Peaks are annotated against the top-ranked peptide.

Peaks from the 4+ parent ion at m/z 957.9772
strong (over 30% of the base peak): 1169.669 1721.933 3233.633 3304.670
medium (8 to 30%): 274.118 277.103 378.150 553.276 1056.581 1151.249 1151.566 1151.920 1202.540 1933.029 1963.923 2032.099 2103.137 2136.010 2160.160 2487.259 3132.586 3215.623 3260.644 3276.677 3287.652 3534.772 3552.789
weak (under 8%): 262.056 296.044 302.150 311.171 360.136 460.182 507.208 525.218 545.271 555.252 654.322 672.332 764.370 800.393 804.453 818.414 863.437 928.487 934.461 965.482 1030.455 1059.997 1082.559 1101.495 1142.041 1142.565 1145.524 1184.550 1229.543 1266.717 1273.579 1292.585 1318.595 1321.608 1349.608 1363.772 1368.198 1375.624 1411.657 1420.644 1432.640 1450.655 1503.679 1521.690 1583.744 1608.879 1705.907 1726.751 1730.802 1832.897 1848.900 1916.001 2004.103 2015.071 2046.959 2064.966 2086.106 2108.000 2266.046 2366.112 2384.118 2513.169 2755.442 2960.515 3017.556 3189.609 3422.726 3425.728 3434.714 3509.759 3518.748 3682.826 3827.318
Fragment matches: 277.103 [y2], 378.150 [y3], 525.218 [y4], 1229.543 [y10], 1726.751 [y15], 274.118 [b2], 460.182 [b4], 672.332 [b6], 800.393 [b7], 928.487 [b8], 1056.581 [b9], 1169.669 [b10], 1266.717 [b11], 1363.772 [b12], 804.453 [b14^2+], 1721.933 [b15], 1933.029 [b17], 2032.099 [b18], 2103.137 [b19], 2160.160 [b20], 2487.259 [b23], 3017.556 [b27], 3132.586 [b28], 3233.633 [b29], 3304.670 [b30], 1151.249 [b31^3+], 3552.789 [b32], 360.136 [y3-H2O], 507.208 [y4-H2O], 1273.579 [y23-NH3^2+], 1321.608 [y24-H2O^2+], 555.252 [b5-H2O], 654.322 [b6-H2O], 1916.001 [b17-NH3], 2015.071 [b18-NH3], 2086.106 [b19-NH3], 3215.623 [b29-H2O], 3287.652 [b30-NH3], 3434.714 [b31-NH3], 3534.772 [b32-H2O], 1832.897 [b33-NH3^2+], 2004.103 [a18], 3276.677 [a30], 311.171 [internal PNV], 553.276 [internal PPPFN]
Call: SWADLVQKKIPPPFNPNVAGPDDIRNFDTAFTEE
Assignment confidence: near certain
Modifications: none; Precursor error: +0.0 ppm; Share of listed intensity explained: 73%; Bond coverage: 23 of 33; Protein's organism: Homo sapiens; Cleavage: one end was not made by the enzyme

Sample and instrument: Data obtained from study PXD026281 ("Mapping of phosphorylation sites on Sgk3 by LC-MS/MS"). The analysed material came from Homo sapiens. Sample details: strain: Sf9 insect cells (expression host); material: purified recombinant Sgk3 protein; extract: GluC digest. Digestion of the proteins employed Glu-C. Analysis was carried out on Q Exactive. Where isotope peaks gave a fragment's charge, it was converted to its singly charged m/z.